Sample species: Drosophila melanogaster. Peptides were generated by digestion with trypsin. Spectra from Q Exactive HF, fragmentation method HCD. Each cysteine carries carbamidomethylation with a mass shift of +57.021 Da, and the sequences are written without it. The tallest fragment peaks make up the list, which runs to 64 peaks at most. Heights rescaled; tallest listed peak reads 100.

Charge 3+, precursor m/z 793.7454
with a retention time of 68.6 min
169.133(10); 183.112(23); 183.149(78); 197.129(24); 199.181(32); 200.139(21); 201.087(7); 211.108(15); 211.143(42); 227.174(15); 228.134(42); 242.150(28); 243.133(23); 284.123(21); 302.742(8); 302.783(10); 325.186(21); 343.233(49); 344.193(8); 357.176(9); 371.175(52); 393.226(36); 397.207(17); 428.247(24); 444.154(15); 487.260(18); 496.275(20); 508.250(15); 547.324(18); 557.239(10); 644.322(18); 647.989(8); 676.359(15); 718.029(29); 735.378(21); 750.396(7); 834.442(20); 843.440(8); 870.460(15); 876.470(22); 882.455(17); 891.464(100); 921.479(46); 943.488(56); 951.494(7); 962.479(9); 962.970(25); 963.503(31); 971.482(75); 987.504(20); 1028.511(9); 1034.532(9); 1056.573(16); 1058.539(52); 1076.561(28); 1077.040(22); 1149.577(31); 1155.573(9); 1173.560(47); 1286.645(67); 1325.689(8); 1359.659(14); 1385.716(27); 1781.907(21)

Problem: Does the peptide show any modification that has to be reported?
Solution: No.

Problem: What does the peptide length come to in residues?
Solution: Residue count: 21.

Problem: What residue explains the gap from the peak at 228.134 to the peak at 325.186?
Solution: The gap equals 97.052 and corresponds to proline (P), which has a residue mass of 97.053.

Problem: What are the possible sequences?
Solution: INPICPADLVIDHSVQVDFAR (prob. 0.99)

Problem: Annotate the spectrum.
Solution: 891.464 y16^2+ | 183.149 internal PI-CO | 971.482 y17^2+ | 1286.645 y11 | 1058.539 y9 | 371.175 internal PIC | 1173.560 y10 | 921.479 y8 | 211.143 internal PI | 228.134 b2 | 393.226 y3 | 718.029 y19^3+ | 1076.561 y19^2+ | 1385.716 y12 | 962.970 y17-NH3^2+ | 735.378 y6 | 325.186 b3 | 200.139 a2 | 1781.907 y16 | 284.123 internal PAD | 496.275 internal PADLV | 834.442 y7 | 882.455 y16-H2O^2+ | 397.207 internal PADL | 508.250 y4 | 211.108 b2-NH3 | 444.154 internal CPAD | 962.479 y17-H2O^2+